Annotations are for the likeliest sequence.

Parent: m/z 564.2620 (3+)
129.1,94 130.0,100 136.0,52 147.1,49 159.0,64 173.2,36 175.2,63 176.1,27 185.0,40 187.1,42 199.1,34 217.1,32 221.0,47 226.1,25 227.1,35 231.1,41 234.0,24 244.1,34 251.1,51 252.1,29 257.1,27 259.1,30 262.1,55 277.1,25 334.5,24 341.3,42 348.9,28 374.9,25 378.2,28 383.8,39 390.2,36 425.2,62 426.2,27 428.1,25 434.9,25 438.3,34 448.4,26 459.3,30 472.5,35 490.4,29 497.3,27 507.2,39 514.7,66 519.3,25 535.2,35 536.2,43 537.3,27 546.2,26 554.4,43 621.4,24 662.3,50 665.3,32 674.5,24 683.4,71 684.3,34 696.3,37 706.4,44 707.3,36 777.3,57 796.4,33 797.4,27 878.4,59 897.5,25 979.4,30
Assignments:
y1 +K	147.1
y2 +D	262.1
y3 +Y	425.2
y4 +E	554.4
y5 +E	683.4
y6 +I	796.4
y7 +T	897.5
b2 +KK	257.1
b7^2	448.4
b6-H3PO4^2	348.9
y1-H2O or b2^2	129.1
Y immonium	136.0
W immonium	159.0
y5 13C	684.3
Peptide: KKS(+79.97)PSWTIEEYDK
Estimated confidence: moderate
Competing matches: KKSPS(+79.97)WTIEEYDK [very low]
Too few site-determining ions to place the modification firmly.
Protein: Major intrinsically disordered NOTCH2-binding receptor 1-like homolog (Minar2, Q8C4X7); Organism: Mus musculus; Observed mass: 1689.764 Da

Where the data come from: In terms of species, the sample is from Mus musculus. MS used: Orbitrap Fusion Lumos. Fragment m/z values are accurate only to about 0.5.